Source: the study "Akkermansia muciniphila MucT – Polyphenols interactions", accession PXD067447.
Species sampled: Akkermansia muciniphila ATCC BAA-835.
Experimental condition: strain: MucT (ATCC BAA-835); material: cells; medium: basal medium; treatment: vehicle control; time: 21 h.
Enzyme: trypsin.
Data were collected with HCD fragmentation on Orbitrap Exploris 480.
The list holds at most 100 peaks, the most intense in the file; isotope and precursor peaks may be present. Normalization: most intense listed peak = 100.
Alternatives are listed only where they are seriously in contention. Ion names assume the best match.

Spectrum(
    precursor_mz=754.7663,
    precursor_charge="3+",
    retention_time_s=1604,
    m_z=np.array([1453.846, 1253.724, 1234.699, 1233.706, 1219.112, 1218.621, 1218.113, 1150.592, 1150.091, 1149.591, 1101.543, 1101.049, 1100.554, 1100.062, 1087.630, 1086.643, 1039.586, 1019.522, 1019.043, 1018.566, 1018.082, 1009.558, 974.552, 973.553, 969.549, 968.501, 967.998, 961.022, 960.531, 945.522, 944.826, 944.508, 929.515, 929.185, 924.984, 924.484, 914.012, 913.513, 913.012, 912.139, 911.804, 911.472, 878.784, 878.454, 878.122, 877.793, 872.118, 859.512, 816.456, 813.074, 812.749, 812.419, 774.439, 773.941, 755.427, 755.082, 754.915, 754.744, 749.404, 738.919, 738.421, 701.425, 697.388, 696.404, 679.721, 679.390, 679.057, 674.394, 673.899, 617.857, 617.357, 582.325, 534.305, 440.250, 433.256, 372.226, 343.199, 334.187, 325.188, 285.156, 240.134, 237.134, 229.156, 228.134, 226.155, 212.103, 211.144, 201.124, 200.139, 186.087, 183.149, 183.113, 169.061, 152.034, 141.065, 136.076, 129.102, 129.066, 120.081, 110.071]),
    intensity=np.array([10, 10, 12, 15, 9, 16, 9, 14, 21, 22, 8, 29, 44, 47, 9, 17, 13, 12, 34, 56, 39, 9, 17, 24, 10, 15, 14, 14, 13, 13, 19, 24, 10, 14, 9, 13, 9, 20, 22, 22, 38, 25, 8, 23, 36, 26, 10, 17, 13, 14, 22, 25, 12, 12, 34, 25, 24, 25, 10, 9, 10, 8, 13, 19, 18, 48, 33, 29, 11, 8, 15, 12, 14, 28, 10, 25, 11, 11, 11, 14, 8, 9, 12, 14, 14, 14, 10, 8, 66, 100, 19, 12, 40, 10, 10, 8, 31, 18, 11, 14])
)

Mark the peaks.
y1-H2O 129.066
a2 200.139
b2 228.134
b3 325.188
y3 372.226
y5-NH3 582.325
y19^3+ 679.057
y6-NH3 679.390
y6 696.404
y17^2+ 913.012
y17^2+ isotope 913.513
y17^2+ 2nd isotope 914.012
y18-H2O^2+ 960.531
y18^2+ 969.549
b10 1009.558
y19^2+ 1018.082
y9 1039.586
y11 1253.724
y13 1453.846

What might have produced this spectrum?
NLPLGTNVTVTISQKPVQPKQ (confident, 99%)
Likely co-fragmented peptide: GQVTPVHVYTSGDEAELFLNGKSQGVRK/4 at m/z 754.89, with b2 186.087, b3 285.156, y6 674.394, y8 859.512, y9 973.553, y10 1086.643, y11 1233.706